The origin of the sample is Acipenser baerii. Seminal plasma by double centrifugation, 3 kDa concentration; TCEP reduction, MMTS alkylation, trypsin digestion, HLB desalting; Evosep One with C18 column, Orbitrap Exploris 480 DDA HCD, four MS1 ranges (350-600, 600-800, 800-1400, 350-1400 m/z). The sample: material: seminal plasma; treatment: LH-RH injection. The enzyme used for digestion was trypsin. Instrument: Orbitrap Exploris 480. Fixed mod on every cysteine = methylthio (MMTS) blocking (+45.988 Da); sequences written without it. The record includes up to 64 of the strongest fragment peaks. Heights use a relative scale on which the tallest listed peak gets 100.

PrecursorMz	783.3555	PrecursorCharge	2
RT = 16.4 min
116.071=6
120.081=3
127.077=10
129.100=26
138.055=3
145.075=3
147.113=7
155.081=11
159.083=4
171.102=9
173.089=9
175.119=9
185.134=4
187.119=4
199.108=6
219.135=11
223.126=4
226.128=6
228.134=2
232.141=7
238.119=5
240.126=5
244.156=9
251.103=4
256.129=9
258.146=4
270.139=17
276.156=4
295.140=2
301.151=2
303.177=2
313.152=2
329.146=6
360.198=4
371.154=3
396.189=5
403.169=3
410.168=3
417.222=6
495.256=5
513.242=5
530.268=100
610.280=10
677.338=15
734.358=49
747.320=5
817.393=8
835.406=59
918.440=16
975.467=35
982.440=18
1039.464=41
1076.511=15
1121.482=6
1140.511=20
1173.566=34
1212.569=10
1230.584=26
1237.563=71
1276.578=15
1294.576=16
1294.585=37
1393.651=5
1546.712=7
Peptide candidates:
* GDVGPTGM[+15.9949]TGFP[+15.9949]GGAGR (confidence 0.90)
Molecular formula: C64H100N20O24S | Calculated mass: 1564.6940 Da | Precursor mass error: +1.6 ppm | Intensity explained: 75% | Backbone bonds with an ion: 15 of 16 | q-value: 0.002 | Neutral mass: 1564.696 Da | Order taken from the database: G1-D2
Assignments: 530.27 (y6), 1237.56 (y13), 835.41 (y9), 734.36 (y8), 1039.46 (y11), 1294.59 (y14), 975.47 (y11-CH4SO), 1173.57 (y13-CH4SO), 1230.58 (y14-CH4SO), 1140.51 (y12), 982.44 (y10), 918.44 (y10-CH4SO), 1276.58 (y14-H2O), 677.34 (y7), 1076.51 (y12-CH4SO), 155.08 (int GP), 610.28 (y13-H2O++), 256.13 (int GPT), 175.12 (y1), 817.39 (y9-H2O), 232.14 (y2), 199.11 (int PT), 417.22 (y5), 329.15 (b4), 513.24 (y6-NH3), 1393.65 (y15), 238.12 (int GPT-H2O), 360.20 (y4), 120.08 (imm(F)), 313.15 (int GPTG), 303.18 (y3), 301.15 (a4)